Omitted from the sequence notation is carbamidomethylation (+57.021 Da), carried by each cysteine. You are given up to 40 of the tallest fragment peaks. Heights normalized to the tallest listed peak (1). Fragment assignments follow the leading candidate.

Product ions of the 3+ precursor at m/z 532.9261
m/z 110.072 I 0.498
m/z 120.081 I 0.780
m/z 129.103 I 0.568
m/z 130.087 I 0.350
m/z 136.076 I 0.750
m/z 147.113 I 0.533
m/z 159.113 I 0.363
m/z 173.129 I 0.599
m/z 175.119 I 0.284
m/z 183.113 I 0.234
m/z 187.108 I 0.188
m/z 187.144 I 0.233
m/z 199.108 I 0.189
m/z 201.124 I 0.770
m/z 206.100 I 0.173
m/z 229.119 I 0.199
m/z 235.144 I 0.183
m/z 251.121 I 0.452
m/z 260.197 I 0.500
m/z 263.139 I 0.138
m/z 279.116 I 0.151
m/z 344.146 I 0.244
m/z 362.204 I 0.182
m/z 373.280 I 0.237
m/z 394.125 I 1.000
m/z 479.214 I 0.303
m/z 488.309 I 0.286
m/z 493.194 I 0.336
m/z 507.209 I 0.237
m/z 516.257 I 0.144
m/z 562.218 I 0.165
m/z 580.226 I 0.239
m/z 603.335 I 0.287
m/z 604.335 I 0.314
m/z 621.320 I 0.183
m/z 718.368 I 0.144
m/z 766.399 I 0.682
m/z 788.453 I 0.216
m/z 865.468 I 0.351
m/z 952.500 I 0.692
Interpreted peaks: imm(F) 120.081; imm(Y) 136.076; y1 175.119; y5 621.320; y6 718.368
Peptide candidates: {"KYDNPFNPPMFAR": 0.90}
PTMs: none
Chemical formula: C74H105N19O19S
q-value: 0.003
Observed mass: 1595.756 Da
Stretches of unproven order: K1-N7, P9-A12

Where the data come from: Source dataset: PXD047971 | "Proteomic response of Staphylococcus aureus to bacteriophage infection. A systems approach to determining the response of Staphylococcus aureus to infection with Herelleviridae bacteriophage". The sample analysed here came from Staphylococcus aureus. The study asks how a phage-resistant clinical Staphylococcus aureus strain of sequence type 239 responds to infection with a Herelleviridae phage. Exponential cultures were either infected with phage vB_SauM-515A1 at MOI 10 or left uninfected for 30 min, in three biological replicates, and analysed by proteomics alongside transcriptomics. Conditions of this sample: strain: SA191REV (sequence type 239); material: cells; medium: LB. Digested with trypsin. The data come from Q Exactive HF.